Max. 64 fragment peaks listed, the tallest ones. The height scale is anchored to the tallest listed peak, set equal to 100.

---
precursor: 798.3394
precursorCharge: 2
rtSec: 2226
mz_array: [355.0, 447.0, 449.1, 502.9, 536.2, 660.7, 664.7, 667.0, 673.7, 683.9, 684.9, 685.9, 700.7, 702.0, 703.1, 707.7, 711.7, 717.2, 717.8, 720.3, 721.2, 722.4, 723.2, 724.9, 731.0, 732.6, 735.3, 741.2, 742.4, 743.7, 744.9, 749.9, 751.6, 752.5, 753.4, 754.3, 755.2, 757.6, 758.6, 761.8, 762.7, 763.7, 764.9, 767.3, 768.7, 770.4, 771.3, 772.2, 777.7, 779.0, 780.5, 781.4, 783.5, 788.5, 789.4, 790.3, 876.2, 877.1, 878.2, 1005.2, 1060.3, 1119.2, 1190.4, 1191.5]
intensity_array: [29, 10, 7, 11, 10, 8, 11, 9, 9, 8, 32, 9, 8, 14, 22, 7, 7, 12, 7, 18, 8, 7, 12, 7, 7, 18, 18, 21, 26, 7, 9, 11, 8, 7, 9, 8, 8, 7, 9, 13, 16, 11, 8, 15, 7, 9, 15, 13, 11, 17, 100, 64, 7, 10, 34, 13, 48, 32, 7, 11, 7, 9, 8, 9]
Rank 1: LYEANEPNESC(cam)NR, probability 99%
Theoretical neutral mass: 1594.6682 Da; Mass error: -2.5 ppm; Cleavages seen: 6 of 12; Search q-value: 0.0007
Matched peaks:
536.2 → y4
702.0 → b6-H2O
703.1 → b6-NH3
720.3 → b6
721.2 → b6 isotope
779.0 → y6
789.4 → parent-H2O++
876.2 → y7
877.1 → y7 isotope
1005.2 → y8
1060.3 → b9
1119.2 → y9
1190.4 → y10

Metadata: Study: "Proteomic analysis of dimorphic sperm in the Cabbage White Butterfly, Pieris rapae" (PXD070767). Sample origin: Pieris rapae rapae. Conditions of this sample: health: wild-caught adult male. Digestion was done with trypsin. The measurements used Orbitrap Fusion Lumos as the mass spectrometer and CID for fragmentation. MS2 resolution: low (0.5 m/z tolerance).